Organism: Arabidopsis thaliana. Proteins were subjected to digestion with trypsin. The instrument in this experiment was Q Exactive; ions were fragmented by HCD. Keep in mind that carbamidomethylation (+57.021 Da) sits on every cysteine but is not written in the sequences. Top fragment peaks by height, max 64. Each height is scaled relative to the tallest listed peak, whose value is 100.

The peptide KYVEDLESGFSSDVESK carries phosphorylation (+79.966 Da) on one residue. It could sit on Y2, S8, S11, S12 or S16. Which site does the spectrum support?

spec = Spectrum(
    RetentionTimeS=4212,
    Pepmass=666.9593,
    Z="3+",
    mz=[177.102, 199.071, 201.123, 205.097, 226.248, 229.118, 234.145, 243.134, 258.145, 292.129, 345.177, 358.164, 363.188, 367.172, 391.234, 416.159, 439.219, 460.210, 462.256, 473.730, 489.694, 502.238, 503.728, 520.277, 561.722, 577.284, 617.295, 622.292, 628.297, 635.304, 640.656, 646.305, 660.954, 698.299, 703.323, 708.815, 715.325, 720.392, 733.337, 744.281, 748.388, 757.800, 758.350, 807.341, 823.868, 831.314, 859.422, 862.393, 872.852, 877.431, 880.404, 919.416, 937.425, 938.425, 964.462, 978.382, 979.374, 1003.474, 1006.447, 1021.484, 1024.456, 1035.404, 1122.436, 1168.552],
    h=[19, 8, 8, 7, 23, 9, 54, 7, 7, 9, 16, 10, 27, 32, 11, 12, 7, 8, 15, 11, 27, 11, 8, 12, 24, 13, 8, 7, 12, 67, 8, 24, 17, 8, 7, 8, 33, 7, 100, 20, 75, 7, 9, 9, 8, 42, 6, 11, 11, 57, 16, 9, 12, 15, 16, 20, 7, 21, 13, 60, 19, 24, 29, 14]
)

With the modification on S12 there is a fit to b11 2+ at 628.297 and y6 at 744.281; with it on S11 there is not. On the basis of y8 2+ at 489.694, y7 at 831.314 and b9 at 1021.484, the site that fits is S12, not S8. y2 at 234.145, y3 at 363.188 and y4 at 462.256 can be explained by S12 but not by S16. Site: S12. Peptide: KYVEDLESGFSS[Phospho]DVESK.

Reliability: firm
Fragment ions:
177.102 → internal-GF-CO
201.123 → internal-VE-CO
205.097 → internal-GF
229.118 → internal-VE
234.145 → y2
243.134 → internal-LE
292.129 → internal-SGF
345.177 → y3-H2O
363.188 → y3
367.172 → y7-H3PO4 2+
391.234 → b3
416.159 → y7 2+
439.219 → b7 2+
462.256 → y4
473.730 → b8-H2O 2+
489.694 → y8 2+
502.238 → b9-H2O 2+
520.277 → b4
561.722 → y10 2+
577.284 → y5
617.295 → b5-H2O
628.297 → b11 2+
635.304 → b5
646.305 → y6-H3PO4
660.954 → precursor-H2O 3+
720.392 → a6
733.337 → y7-H3PO4
744.281 → y6
748.388 → b6
831.314 → y7
859.422 → b7-H2O
877.431 → b7
880.404 → y8-H3PO4
937.425 → y9-H3PO4
964.462 → b8
978.382 → y8
1003.474 → b9-H2O
1021.484 → b9
1024.456 → y10-H3PO4
1035.404 → y9
1122.436 → y10
1168.552 → b10